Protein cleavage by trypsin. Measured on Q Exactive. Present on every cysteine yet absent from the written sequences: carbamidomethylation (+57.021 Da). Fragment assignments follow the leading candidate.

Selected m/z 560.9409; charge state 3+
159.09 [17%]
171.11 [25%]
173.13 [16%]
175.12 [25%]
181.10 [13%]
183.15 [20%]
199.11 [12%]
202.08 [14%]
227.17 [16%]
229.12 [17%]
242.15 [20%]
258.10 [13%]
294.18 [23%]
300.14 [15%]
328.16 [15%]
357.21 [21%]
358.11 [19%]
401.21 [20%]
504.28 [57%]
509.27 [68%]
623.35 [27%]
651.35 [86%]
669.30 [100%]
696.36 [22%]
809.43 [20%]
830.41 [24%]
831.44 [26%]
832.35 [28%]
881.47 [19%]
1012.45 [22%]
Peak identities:
  294.18 y2 +FK
  509.27 y5 +GSA
  669.30 y6 +C
  832.35 y7 +Y
  357.21 b3 +KLD
  504.28 b4 +F
  651.35 b5 +F
  1012.45 y9-H2O
  831.44 b7-H2O
  623.35 a5
  171.11 int. PT-CO
  181.10 int. PT-H2O
  199.11 int. PT
  229.12 int. LD
Assignment: KLDFFPTYCGSAFK, 99%
Modified residues: only the fixed ones; Cleavages seen: 7 of 13; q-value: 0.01; Observed mass: 1679.801 Da; Stretches of unproven order: K1-D3, P6-T7, G10-A12, F13-K14